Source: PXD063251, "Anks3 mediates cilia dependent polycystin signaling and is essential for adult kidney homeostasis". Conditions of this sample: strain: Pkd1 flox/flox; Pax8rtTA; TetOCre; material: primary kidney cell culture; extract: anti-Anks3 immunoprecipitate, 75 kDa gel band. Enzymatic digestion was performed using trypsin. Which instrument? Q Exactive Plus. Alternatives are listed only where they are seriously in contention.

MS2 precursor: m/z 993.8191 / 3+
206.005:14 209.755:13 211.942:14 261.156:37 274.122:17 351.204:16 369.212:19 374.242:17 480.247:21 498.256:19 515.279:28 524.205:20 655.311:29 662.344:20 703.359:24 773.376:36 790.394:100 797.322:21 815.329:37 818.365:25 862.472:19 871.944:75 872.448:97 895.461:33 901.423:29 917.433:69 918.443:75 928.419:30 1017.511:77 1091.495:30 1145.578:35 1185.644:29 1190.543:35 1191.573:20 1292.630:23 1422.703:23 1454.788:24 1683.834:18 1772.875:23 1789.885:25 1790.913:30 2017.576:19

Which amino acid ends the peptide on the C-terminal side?
The residue is lysine (K).

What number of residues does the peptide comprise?
It contains 27 residues.

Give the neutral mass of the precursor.
2978.435 Da, i.e. (m/z − 1.00728) × 3.

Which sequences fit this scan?
LC[Carbamidomethyl]PDGSGQLYVPGLTEFQVQSVDDINK - 0.99

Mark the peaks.
y2+ 261.16
b2+ 274.12
internal PGLT 369.21
y3+ 374.24
internal PGLTE 498.26
y6+ 703.36
y7-NH3+ 773.38
y7+ 790.39
b8-H2O+ 797.32
b8+ 815.33
y16++ 895.46
y8-NH3+ 901.42
y8+ 918.44
b9+ 928.42
y9+ 1017.51
b10+ 1091.50
y10+ 1145.58
b11+ 1190.54
y11+ 1292.63
y16-NH3+ 1772.88
y16+ 1789.89

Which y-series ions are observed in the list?
y2, y3, y6, y7, y8, y9, y10, y11 and y16.

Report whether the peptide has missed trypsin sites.
None.

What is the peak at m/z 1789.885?
At m/z 1789.885 the ion is y16+, which denotes the last 16 residues (PGLTEFQVQSVDDINK), charge 1+.

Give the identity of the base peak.
The peak at m/z 790.394 comes from y7+, that is, the last 7 residues (SVDDINK), charge 1+.